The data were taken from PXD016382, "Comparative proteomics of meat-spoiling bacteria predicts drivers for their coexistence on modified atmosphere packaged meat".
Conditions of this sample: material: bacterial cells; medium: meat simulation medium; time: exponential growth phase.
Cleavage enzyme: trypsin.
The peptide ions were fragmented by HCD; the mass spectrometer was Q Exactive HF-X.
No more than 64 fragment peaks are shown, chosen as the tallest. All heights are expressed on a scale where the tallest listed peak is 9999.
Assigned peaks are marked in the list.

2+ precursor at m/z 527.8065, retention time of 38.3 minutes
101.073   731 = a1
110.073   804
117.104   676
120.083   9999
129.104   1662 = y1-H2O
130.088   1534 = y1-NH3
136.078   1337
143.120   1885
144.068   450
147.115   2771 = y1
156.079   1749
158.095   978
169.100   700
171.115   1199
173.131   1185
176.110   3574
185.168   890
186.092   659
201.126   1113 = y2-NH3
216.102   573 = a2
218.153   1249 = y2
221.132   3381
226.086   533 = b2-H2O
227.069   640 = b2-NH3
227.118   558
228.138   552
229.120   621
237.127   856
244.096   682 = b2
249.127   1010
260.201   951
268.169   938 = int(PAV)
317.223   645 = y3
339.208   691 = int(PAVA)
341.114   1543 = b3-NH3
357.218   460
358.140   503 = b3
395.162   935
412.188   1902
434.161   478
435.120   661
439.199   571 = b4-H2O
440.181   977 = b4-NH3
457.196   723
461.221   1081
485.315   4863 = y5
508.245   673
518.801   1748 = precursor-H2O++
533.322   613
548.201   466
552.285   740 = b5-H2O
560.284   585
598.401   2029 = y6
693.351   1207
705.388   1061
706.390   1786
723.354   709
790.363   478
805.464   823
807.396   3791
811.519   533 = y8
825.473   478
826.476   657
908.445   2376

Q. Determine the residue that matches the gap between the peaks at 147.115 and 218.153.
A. Difference 71.038, in line with alanine (A) (residue mass 71.037).

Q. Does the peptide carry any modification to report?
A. Nope.

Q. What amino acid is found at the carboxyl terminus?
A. Residue: lysine (K).

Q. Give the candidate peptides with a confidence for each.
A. QDNVIPAVAK
Confidence in the match: firm
Other possibilities: none found
Probable co-eluting peptide: FTNC(+57.02)C(+57.02)ILK, 2+, precursor 528.26. Ions: 249.127 [b2] | 260.201 [y2] | 533.322 [y4] | 693.351 [y5] | 807.396 [y6] | 908.445 [y7]